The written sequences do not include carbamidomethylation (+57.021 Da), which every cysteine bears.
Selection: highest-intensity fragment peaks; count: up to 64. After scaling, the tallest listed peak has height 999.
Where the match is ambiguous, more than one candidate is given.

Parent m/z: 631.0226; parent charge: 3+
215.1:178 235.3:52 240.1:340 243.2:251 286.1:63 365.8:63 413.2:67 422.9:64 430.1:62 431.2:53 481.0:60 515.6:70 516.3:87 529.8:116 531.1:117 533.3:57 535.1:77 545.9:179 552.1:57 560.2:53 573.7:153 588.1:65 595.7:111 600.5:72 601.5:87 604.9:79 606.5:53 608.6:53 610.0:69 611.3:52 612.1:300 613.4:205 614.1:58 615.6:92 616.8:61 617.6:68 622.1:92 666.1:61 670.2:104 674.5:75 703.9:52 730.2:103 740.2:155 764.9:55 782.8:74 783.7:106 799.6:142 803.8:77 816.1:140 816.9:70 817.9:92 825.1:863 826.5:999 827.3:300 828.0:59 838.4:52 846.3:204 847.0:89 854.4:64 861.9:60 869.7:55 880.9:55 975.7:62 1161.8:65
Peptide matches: {"LEGELALADK[Label:13C(6)]DVAAK[Label:13C(6)]DSK[Label:13C(6)]": "uncertain"}
Assignments:
* 240.1 = y(2) +SK[Label:13C(6)]
* 730.2 = y(7)
* 825.1 = y(16) 2+
* 243.2 = b(2) +LE
* 1161.8 = b(11)
* 826.5 = b(16) 2+
* 816.1 = y(16)-H2O 2+
* 622.1 = b(12)-H2O 2+
* 215.1 = a(2) or b(4) 2+
* 613.4 = b(6) or y(6)-H2O
* 817.9 = b(16)-H2O 2+ or b(16)-NH3 2+

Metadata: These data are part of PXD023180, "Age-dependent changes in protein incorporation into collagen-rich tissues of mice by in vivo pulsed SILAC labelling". The sample analysed here came from Mus musculus. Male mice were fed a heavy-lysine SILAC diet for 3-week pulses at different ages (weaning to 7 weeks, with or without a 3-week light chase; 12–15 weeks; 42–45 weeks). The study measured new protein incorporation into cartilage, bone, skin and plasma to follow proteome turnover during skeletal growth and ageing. The protease here was trypsin. Which fragmentation method? CID. The fragment scans are low resolution (about ±0.5 m/z).